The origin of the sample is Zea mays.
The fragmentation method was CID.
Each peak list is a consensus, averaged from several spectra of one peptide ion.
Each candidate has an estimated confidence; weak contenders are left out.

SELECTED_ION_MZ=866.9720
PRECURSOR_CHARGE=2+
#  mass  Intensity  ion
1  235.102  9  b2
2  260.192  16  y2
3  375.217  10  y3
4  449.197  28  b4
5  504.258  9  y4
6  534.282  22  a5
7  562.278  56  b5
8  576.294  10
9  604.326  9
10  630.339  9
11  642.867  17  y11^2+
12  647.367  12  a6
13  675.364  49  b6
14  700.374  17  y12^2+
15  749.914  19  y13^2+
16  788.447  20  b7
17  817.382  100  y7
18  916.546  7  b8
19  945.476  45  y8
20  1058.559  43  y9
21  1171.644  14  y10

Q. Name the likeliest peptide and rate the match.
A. AYVDLILKPSEEDLK
Probability correct: 0.99
Close rivals: none